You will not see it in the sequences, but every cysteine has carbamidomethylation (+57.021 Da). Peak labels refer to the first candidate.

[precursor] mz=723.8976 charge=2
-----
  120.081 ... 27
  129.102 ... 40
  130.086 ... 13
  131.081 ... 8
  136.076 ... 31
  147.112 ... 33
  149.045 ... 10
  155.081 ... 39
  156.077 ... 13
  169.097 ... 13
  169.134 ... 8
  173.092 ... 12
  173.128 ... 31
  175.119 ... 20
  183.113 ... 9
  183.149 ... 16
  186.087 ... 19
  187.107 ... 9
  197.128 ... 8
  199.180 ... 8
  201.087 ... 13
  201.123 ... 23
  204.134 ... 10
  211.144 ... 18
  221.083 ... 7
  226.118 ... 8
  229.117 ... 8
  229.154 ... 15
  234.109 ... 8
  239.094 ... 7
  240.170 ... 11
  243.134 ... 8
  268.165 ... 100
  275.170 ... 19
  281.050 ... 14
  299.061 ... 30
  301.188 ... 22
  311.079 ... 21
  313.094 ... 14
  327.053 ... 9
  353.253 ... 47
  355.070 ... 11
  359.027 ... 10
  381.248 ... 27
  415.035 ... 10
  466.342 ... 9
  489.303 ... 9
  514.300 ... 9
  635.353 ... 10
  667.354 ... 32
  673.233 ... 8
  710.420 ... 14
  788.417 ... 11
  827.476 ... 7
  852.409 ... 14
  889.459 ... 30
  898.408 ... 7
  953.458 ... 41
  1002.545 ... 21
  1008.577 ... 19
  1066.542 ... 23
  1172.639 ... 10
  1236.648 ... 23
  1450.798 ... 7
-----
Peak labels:
129.10,y1-H2O
130.09,y1-NH3
147.11,y1
183.15,a2
201.12,y2-NH3
211.14,b2
240.17,a3
268.17,b3
275.17,y3
353.25,a4
381.25,b4
489.30,y5
635.35,y13-CH4SO 2+
667.35,y13 2+
788.42,y8-CH4SO
852.41,y8
889.46,y9-CH4SO
953.46,y9
1002.55,y10-CH4SO
1066.54,y10
1236.65,y12
Proposed peptide: LPGLITSM[Oxidation]ETIGAK
Confidence in the match: confident, 99%
PTMs: oxidation on M8; Chemical formula: C63H111N15O21S; Theoretical neutral mass: 1445.7800 Da; Explained intensity: 49%; Bond coverage: 9 of 13; Species: Homo sapiens; Residues whose order the peaks leave open: S7-E9, T10-I11, G12-A13

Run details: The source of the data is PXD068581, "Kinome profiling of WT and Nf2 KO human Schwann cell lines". The sample derives from Homo sapiens. Protein cleavage by trypsin. The instrument in this experiment was Q Exactive HF; ions were fragmented by HCD.